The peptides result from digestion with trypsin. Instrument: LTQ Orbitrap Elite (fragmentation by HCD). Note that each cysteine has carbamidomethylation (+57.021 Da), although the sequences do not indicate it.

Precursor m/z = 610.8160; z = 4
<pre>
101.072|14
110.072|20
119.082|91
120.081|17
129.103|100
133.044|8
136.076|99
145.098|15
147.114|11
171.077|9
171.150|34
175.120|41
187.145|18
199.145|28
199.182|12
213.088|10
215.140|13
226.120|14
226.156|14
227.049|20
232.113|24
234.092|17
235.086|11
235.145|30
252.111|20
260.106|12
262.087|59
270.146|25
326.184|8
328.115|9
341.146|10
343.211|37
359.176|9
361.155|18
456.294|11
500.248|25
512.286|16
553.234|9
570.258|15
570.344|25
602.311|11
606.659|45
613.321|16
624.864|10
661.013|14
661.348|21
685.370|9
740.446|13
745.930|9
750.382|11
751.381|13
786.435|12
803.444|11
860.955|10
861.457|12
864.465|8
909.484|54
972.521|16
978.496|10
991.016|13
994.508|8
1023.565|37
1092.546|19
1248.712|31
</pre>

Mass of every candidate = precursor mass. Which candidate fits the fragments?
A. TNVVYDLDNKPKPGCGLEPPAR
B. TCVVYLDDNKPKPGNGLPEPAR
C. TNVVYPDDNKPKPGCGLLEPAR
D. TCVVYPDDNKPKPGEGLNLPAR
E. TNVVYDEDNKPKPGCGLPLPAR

Option D. Matches (b and y ions) = 2 for A, 8 for B, 2 for C, 18 for D and 3 for E.

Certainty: 99%
Fragment ions:
| m/z | ion |
|---|---|
| 136.076 | Y immonium |
| 262.087 | b2 |
| 909.484 | y17++ |
| 606.659 | y17+++ |
| 175.120 | y1 |
| 1023.565 | y10 |
| 343.211 | y3 |
| 171.150 | internal VV-CO |
| 1248.712 | y12 |
| 199.145 | internal VV |
| 570.344 | y5 |
| 232.113 | internal CV-CO |
| 661.348 | y18+++ M+1 |
| 361.155 | b3 |
| 234.092 | a2 |
| 512.286 | y10++ |
| 570.258 | internal PDDNK |
| 661.013 | y18+++ |
| 226.156 | internal KP |
| 991.016 | y18++ |
| 740.446 | y7 |
| 260.106 | internal CV |
| 861.457 | y16++ M+1 |
| 803.444 | y15++ |
| 456.294 | y4 |
| 624.864 | y12++ |
| 341.146 | internal PGEG |
| 860.955 | y16++ |
| 213.088 | internal PD |
| 359.176 | internal CVV |
| 328.115 | internal PDD |
| 745.930 | y14++ |
| 326.184 | y3-NH3 |
| 133.044 | C(cam) immonium |